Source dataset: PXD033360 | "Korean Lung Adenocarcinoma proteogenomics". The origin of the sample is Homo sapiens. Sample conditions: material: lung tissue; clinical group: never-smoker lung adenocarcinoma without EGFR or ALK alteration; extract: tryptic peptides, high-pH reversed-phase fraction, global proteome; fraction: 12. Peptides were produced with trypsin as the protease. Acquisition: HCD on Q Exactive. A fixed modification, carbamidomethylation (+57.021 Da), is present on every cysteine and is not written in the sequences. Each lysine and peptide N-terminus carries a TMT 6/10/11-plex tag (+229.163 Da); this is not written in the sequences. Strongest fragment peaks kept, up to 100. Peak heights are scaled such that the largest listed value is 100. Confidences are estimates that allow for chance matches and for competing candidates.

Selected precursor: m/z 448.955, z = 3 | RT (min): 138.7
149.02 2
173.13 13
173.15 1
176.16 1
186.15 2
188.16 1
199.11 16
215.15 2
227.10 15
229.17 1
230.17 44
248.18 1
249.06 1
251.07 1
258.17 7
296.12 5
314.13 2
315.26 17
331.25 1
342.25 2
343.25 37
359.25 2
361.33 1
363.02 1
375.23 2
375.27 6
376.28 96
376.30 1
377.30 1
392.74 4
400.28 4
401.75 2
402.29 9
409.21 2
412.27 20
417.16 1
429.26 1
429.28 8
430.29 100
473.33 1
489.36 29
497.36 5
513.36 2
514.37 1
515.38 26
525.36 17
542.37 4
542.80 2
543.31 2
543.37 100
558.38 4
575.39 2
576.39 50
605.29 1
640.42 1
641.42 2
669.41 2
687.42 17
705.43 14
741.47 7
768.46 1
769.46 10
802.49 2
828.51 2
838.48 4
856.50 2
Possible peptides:
#1 ISLPESLK [fairly high, 95%]
Modifications: only the fixed ones
Chemical formula: C56[13C]8H111N11[15N]2O17
Bonds covered: 7 of 7
Residues whose order the peaks leave open: none
Assignments: 199.11 -> int PE-CO, 227.10 -> int PE, 230.17 -> tag ion, 296.12 -> int PES-H2O, 314.13 -> int PES, 315.26 -> a1, 343.25 -> b1, 359.25 -> y1-NH3, 376.28 -> y1, 392.74 -> y5-H2O²⁺, 401.75 -> y5²⁺, 402.29 -> a2, 412.27 -> b2-H2O, 430.29 -> b2, 489.36 -> y2, 515.38 -> a3, 525.36 -> b3-H2O, 543.37 -> b3, 558.38 -> y3-H2O, 576.39 -> y3, 640.42 -> b4, 687.42 -> y4-H2O, 705.43 -> y4, 741.47 -> a5, 769.46 -> b5, 802.49 -> y5, 838.48 -> b6-H2O, 856.50 -> b6